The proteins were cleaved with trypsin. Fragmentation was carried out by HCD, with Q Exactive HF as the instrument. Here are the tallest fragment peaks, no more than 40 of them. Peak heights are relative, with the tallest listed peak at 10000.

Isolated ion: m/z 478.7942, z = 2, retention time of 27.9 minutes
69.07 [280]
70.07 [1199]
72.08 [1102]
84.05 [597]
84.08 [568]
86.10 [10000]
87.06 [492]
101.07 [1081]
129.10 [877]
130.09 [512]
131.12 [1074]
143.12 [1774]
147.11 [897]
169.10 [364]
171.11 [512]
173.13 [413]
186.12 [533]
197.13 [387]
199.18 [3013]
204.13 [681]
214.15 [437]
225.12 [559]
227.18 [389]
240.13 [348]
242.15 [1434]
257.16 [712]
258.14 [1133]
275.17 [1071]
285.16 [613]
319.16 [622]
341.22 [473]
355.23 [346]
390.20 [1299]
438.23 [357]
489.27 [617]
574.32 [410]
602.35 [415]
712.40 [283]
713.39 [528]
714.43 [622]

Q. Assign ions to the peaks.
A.
ion	m/z
Imm-V	72.08
Imm-Q-NH3	84.05
Imm-K-NH3	84.08
Imm-L/I	86.10
Imm-Q	101.07
y1-H2O	129.10
y1-NH3	130.09
y1	147.11
a2	199.18
IQ-CO internal	214.15
b2	227.18
IQ internal	242.15
y2-H2O	257.16
y2-NH3	258.14
y2	275.17
QIV internal	341.22
b3	355.23
y3	390.20
y4	489.27
y5	602.35
y6-H2O	712.40

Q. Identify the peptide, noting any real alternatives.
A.
1. IIQIVDQK, 99%

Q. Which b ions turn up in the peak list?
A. b2 and b3.

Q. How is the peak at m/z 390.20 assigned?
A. It is y3 at m/z 390.20: the last 3 residues (DQK), charge 1+.

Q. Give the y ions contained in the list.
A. y1, y2, y3, y4 and y5.

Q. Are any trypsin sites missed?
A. No site was missed.